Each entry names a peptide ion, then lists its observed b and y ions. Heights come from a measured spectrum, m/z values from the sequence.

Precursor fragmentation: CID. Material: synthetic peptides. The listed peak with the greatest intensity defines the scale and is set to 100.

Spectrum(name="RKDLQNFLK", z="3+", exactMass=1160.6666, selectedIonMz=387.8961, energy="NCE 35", data=[(902.484, 3.5, "b7+"), (762.451, 1.2, "y6+"), (755.416, 10.5, "b6+"), (649.367, 10.5, "y5+"), (641.373, 12.8, "b5+"), (521.308, 46.5, "y4+"), (513.314, 10.5, "b4+"), (508.288, 53.5, "b8++"), (503.290, 5.8, "y8++"), (451.746, 25.6, "b7++"), (439.243, 3.5, "y7++"), (407.265, 15.1, "y3+"), (400.230, 24.4, "b3+"), (381.729, 100.0, "y6++"), (378.212, 93.0, "b6++"), (325.187, 3.5, "y5++"), (321.190, 10.5, "b5++"), (285.203, 7.0, "b2+"), (261.158, 5.8, "y4++"), (260.197, 14.0, "y2+"), (257.161, 11.6, "b4++"), (200.619, 5.8, "b3++"), (147.113, 46.5, "y1+"), (143.105, 1.2, "b2++"), (130.602, 36.0, "y2++")])

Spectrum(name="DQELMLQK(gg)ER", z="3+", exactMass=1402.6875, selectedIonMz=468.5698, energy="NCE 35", data=[(918.483, 2.0, "y6+"), (858.403, 1.0, "b7+"), (787.442, 4.0, "y5+"), (730.344, 4.0, "b6+"), (674.358, 13.0, "y4+"), (644.838, 9.0, "y9++"), (617.260, 13.0, "b5+"), (615.295, 2.0, "b9++"), (580.808, 100.0, "y8++"), (550.774, 2.0, "b8++"), (546.299, 22.0, "y3+"), (516.287, 33.0, "y7++"), (486.219, 8.0, "b4+"), (459.745, 45.0, "y6++"), (394.225, 27.0, "y5++"), (373.135, 8.0, "b3+"), (337.683, 8.0, "y4++"), (304.162, 9.0, "y2+"), (273.653, 6.0, "y3++"), (244.093, 18.0, "b2+"), (175.119, 3.0, "y1+")])

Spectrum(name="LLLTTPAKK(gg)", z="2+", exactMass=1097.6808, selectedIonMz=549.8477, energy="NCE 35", data=[(985.604, 3.0, "y8+"), (872.520, 62.0, "y7+"), (838.540, 6.0, "b8+"), (759.436, 72.0, "y6+"), (710.445, 7.0, "b7+"), (658.388, 59.0, "y5+"), (639.408, 1.0, "b6+"), (557.341, 100.0, "y4+"), (542.355, 29.0, "b5+"), (493.306, 25.0, "y8++"), (460.288, 7.0, "y3+"), (441.307, 23.0, "b4+"), (436.764, 31.0, "y7++"), (419.773, 4.0, "b8++"), (389.251, 17.0, "y2+"), (380.222, 2.0, "y6++"), (340.259, 20.0, "b3+"), (329.698, 5.0, "y5++"), (279.174, 1.0, "y4++"), (261.156, 10.0, "y1+"), (227.175, 42.0, "b2+")])

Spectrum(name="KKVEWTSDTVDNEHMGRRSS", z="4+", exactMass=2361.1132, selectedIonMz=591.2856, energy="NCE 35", data=[(1075.542, 1.0, "b9+"), (1053.469, 1.0, "y18++"), (974.494, 3.0, "b8+"), (939.413, 5.0, "y16++"), (859.467, 4.0, "b7+"), (846.374, 15.0, "y15++"), (835.394, 5.0, "b14++"), (830.405, 2.0, "y7+"), (795.850, 100.0, "y14++"), (772.435, 13.0, "b6+"), (766.865, 5.0, "b13++"), (753.031, 23.0, "b19+++"), (752.334, 69.0, "y13++"), (745.347, 31.0, "y19+++"), (724.020, 2.0, "b18+++"), (702.344, 3.0, "b12++"), (694.820, 65.0, "y12++"), (693.346, 4.0, "y6+"), (671.986, 5.0, "b17+++"), (671.388, 10.0, "b5+"), (669.626, 2.0, "y17+++"), (645.322, 12.0, "b11++"), (644.297, 54.0, "y11++"), (626.611, 7.0, "y16+++"), (600.946, 5.0, "b15+++"), (594.762, 10.0, "y10++"), (564.585, 14.0, "y15+++"), (562.306, 4.0, "y5+"), (557.265, 16.0, "b14+++"), (538.275, 20.0, "b9++"), (537.249, 36.0, "y9++"), (530.902, 12.0, "y14+++"), (511.579, 3.0, "b13+++"), (505.284, 2.0, "y4+"), (501.892, 4.0, "y13+++"), (487.751, 12.0, "b8++"), (485.308, 9.0, "b4+"), (480.227, 4.0, "y8++"), (468.565, 5.0, "b12+++"), (463.549, 9.0, "y12+++"), (430.237, 8.0, "b7++"), (415.706, 11.0, "y7++"), (396.844, 3.0, "y10+++"), (392.208, 1.0, "b10+++"), (386.721, 12.0, "b6++"), (359.185, 2.0, "b9+++"), (358.502, 2.0, "y9+++"), (356.266, 3.0, "b3+"), (349.183, 1.0, "y3+"), (347.177, 2.0, "y6++"), (336.197, 3.0, "b5++"), (287.161, 2.0, "b7+++"), (258.150, 1.0, "b6+++"), (257.197, 2.0, "b2+")])

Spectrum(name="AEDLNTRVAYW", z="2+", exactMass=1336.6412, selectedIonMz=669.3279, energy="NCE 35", data=[(1137.569, 7.0, "y9+"), (1133.559, 100.0, "b10+"), (1022.542, 3.0, "y8+"), (970.495, 96.0, "b9+"), (909.458, 12.0, "y7+"), (899.458, 22.0, "b8+"), (800.390, 27.0, "b7+"), (795.415, 10.0, "y6+"), (694.367, 10.0, "y5+"), (644.289, 6.0, "b6+"), (633.809, 2.0, "y10++"), (569.288, 4.0, "y9++"), (567.283, 33.0, "b10++"), (543.241, 6.0, "b5+"), (538.266, 18.0, "y4+"), (511.775, 2.0, "y8++"), (485.751, 4.0, "b9++"), (450.233, 1.0, "b8++"), (439.198, 8.0, "y3+"), (429.198, 5.0, "b4+"), (368.160, 81.0, "y2+"), (316.114, 8.0, "b3+"), (205.097, 28.0, "y1+"), (201.087, 3.0, "b2+")])

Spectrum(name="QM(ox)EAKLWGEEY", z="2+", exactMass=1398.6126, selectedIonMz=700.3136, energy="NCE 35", data=[(1218.546, 3.6, "b10+"), (1124.526, 32.2, "y9+"), (1089.503, 16.1, "b9+"), (995.483, 23.2, "y8+"), (960.461, 3.6, "b8+"), (924.446, 39.3, "y7+"), (903.439, 33.9, "b7+"), (796.351, 30.3, "y6+"), (717.360, 8.9, "b6+"), (683.267, 100.0, "y5+"), (636.284, 41.1, "y10++"), (609.777, 58.9, "b10++"), (604.276, 5.4, "b5+"), (545.255, 7.1, "b9++"), (498.245, 12.5, "y8++"), (497.188, 51.8, "y4+"), (480.734, 5.4, "b8++"), (476.181, 7.1, "b4+"), (440.166, 3.6, "y3+"), (405.144, 3.6, "b3+"), (311.124, 33.9, "y2+"), (276.101, 7.1, "b2+")])

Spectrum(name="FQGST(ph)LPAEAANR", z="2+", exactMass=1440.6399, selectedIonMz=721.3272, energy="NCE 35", data=[(1267.535, 2.0, "b12+"), (1166.520, 24.0, "y11+"), (1153.493, 1.0, "b11+"), (1109.499, 1.0, "y10+"), (1082.455, 2.0, "b10+"), (1022.467, 3.0, "y9+"), (1011.418, 4.0, "b9+"), (841.453, 18.0, "y8+"), (728.369, 100.0, "y7+"), (714.286, 4.0, "b6+"), (647.793, 4.0, "y12++"), (631.316, 3.0, "y6+"), (601.202, 2.0, "b5+"), (583.764, 4.0, "y11++"), (560.279, 8.0, "y5+"), (555.253, 2.0, "y10++"), (511.737, 1.0, "y9++"), (431.236, 28.0, "y4+"), (420.188, 3.0, "b4+"), (360.199, 10.0, "y3+"), (333.156, 12.0, "b3+"), (316.162, 1.0, "y6++"), (289.162, 4.0, "y2+"), (276.134, 20.0, "b2+")])

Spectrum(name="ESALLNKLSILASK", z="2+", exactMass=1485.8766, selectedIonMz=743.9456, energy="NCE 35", data=[(1357.841, 3.0, "y13+"), (1340.778, 16.0, "b13+"), (1270.809, 6.0, "y12+"), (1253.746, 16.0, "b12+"), (1199.772, 14.0, "y11+"), (1182.709, 16.0, "b11+"), (1086.688, 73.0, "y10+"), (1069.625, 19.0, "b10+"), (973.604, 100.0, "y9+"), (956.541, 19.0, "b9+"), (869.509, 24.0, "b8+"), (859.561, 33.0, "y8+"), (756.425, 7.0, "b7+"), (731.466, 66.0, "y7+"), (679.424, 53.0, "y13++"), (670.893, 18.0, "b13++"), (635.908, 37.0, "y12++"), (628.330, 10.0, "b6+"), (627.377, 12.0, "b12++"), (618.382, 40.0, "y6+"), (600.390, 38.0, "y11++"), (543.848, 20.0, "y10++"), (535.316, 8.0, "b10++"), (531.350, 15.0, "y5+"), (514.287, 9.0, "b5+"), (487.306, 8.0, "y9++"), (435.258, 2.0, "b8++"), (430.284, 3.0, "y8++"), (418.266, 27.0, "y4+"), (401.203, 12.0, "b4+"), (366.237, 3.0, "y7++"), (305.182, 17.0, "y3+"), (288.119, 11.0, "b3+"), (234.145, 15.0, "y2+")])

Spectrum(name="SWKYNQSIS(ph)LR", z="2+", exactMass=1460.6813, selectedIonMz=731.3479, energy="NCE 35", data=[(1287.577, 5.0, "b10+"), (1188.577, 14.0, "y9+"), (1060.482, 30.0, "y8+"), (1007.495, 21.0, "b8+"), (897.419, 20.0, "y7+"), (894.410, 7.0, "b7+"), (807.378, 19.0, "b6+"), (783.376, 4.0, "y6+"), (687.832, 26.0, "y10++"), (679.320, 14.0, "b5+"), (655.317, 32.0, "y5+"), (644.292, 6.0, "b10++"), (594.792, 100.0, "y9++"), (587.750, 5.0, "b9++"), (568.285, 6.0, "y4+"), (565.277, 33.0, "b4+"), (530.745, 3.0, "y8++"), (504.251, 2.0, "b8++"), (455.201, 20.0, "y3+"), (449.213, 2.0, "y7++"), (447.709, 2.0, "b7++"), (402.214, 11.0, "b3+"), (340.164, 7.0, "b5++"), (328.162, 1.0, "y5++"), (288.203, 16.0, "y2+"), (274.119, 14.0, "b2+")])

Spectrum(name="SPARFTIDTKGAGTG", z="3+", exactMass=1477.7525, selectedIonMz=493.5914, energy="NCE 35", data=[(989.505, 3.0, "b9+"), (888.457, 6.0, "b8+"), (819.421, 13.0, "y9+"), (773.430, 23.0, "b7+"), (706.337, 100.0, "y8+"), (702.367, 46.0, "b14++"), (696.367, 11.0, "y14++"), (660.346, 35.0, "b6+"), (651.844, 14.0, "b13++"), (647.841, 60.0, "y13++"), (623.333, 18.0, "b12++"), (612.323, 7.0, "y12++"), (591.310, 30.0, "y7+"), (587.814, 2.0, "b11++"), (559.299, 11.0, "b5+"), (534.272, 1.0, "y11++"), (460.738, 3.0, "y10++"), (444.732, 32.0, "b8++"), (412.230, 7.0, "b4+"), (410.214, 12.0, "y9++"), (387.219, 73.0, "b7++"), (362.167, 6.0, "y5+"), (353.672, 8.0, "y8++"), (330.677, 37.0, "b6++"), (296.158, 2.0, "y7++"), (256.129, 2.0, "b3+"), (245.635, 1.0, "y6++"), (234.108, 2.0, "y3+"), (185.092, 7.0, "b2+"), (177.087, 3.0, "y2+")])

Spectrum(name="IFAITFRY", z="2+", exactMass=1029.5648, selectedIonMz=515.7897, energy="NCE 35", data=[(917.488, 5.0, "y7+"), (849.498, 13.0, "b7+"), (770.420, 100.0, "y6+"), (699.382, 28.0, "y5+"), (693.397, 2.0, "b6+"), (586.298, 57.0, "y4+"), (546.329, 7.0, "b5+"), (485.251, 20.0, "y3+"), (459.248, 2.0, "y7++"), (445.281, 23.0, "b4+"), (425.253, 15.0, "b7++"), (338.182, 4.0, "y2+"), (332.197, 31.0, "b3+"), (261.160, 43.0, "b2+"), (182.081, 5.0, "y1+")])

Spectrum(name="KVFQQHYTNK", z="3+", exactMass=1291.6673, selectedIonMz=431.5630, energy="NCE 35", data=[(790.384, 2.0, "y6+"), (662.326, 4.0, "y5+"), (631.356, 2.0, "b5+"), (582.793, 100.0, "y9++"), (573.788, 24.0, "b9++"), (533.259, 75.0, "y8++"), (525.267, 21.0, "y4+"), (516.767, 8.0, "b8++"), (503.298, 4.0, "b4+"), (466.243, 3.0, "b7++"), (459.725, 4.0, "y7++"), (395.696, 6.0, "y6++"), (384.711, 7.0, "b6++"), (375.239, 3.0, "b3+"), (362.203, 10.0, "y3+"), (331.666, 6.0, "y5++"), (261.156, 2.0, "y2+"), (228.171, 2.0, "b2+"), (147.113, 4.0, "y1+")])

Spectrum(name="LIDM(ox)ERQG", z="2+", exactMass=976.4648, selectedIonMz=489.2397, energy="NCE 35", data=[(864.388, 3.0, "y7+"), (774.381, 7.0, "b6+"), (751.304, 100.0, "y6+"), (636.277, 8.0, "y5+"), (618.280, 3.0, "b5+"), (451.724, 20.0, "b7++"), (432.698, 6.0, "y7++"), (387.694, 1.0, "b6++"), (376.156, 11.0, "y6++"), (360.199, 9.0, "y3+"), (342.202, 7.0, "b3+"), (227.175, 23.0, "b2+"), (204.098, 3.0, "y2+")])